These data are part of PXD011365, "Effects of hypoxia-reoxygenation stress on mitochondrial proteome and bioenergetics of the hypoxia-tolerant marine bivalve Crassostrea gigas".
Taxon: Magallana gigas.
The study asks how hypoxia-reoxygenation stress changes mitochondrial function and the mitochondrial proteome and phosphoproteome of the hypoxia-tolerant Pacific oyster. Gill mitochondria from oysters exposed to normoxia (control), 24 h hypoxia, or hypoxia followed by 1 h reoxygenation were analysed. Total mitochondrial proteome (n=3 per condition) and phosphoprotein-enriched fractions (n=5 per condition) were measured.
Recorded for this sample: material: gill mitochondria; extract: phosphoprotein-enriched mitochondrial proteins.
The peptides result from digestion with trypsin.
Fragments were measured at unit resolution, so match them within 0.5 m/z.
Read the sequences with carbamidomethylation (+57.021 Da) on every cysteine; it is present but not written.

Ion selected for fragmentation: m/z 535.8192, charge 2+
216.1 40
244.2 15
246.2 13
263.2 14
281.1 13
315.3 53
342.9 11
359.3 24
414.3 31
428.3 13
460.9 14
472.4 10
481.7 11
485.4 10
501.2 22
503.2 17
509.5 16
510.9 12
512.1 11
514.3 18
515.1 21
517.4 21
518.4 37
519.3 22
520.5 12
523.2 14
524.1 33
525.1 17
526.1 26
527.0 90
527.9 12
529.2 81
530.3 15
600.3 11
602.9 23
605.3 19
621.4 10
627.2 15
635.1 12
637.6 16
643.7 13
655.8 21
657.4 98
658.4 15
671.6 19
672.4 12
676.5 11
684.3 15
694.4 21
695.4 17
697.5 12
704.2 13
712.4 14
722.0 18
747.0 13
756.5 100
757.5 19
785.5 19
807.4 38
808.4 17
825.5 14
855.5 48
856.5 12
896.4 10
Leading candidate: TNVVQGLLAR (confidence 99%)
PTMs: none | Chemical formula: C46H83N15O14 | Precursor mass error: -0.5 ppm | Cleavages seen: 9 of 9 | Stretches of unproven order: none
What each peak is:
- y7, 756.5
- y6, 657.4
- p-18^2+, 527.0
- y5, 529.2
- b3, 315.3
- y8, 855.5
- b2, 216.1
- b8-18, 807.4
- b4, 414.3
- y3, 359.3
- b7-18, 694.4
- y7 isotope, 757.5
- y5 isotope, 530.3
- y6 isotope, 658.4
- b7, 712.4
- b8, 825.5
- y2, 246.2
- y8^2+, 428.3
- y8 isotope, 856.5
- y4, 472.4
- b9, 896.4
- y9^2+, 485.4